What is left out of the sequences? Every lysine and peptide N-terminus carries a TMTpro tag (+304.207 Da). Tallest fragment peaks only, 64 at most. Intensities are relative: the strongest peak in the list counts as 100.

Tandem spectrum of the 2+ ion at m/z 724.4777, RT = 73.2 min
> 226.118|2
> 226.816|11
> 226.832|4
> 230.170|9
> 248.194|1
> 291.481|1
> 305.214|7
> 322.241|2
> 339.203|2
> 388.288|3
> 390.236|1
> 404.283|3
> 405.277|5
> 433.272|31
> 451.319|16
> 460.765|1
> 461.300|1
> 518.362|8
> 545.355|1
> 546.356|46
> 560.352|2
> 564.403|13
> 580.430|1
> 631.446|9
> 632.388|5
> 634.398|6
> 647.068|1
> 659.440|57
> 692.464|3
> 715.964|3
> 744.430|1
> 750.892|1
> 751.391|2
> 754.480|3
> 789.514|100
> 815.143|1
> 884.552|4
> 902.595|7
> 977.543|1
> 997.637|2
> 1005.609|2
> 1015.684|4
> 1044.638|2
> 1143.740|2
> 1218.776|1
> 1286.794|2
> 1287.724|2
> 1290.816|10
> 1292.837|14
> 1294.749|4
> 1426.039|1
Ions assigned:
226.118	PQ internal
305.214	cleaved tag
339.203	IPQ internal
405.277	a1
433.272	b1
451.319	y1
518.362	a2
546.356	b2
564.403	y2
631.446	a3
659.440	b3
692.464	y3
715.964	parent-NH3++
789.514	y4
884.552	b5
902.595	y5
997.637	b6
1015.684	y6
Ranked matches:
* QLIPQLK [99%]
Modifications: only the fixed ones
Theoretical neutral mass: 1446.9419 Da
Error: -0.7 ppm
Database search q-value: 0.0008
Observed mass: 1446.941 Da

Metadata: The protein sample was treated with trypsin for digestion. The spectra were recorded on Orbitrap Fusion Lumos.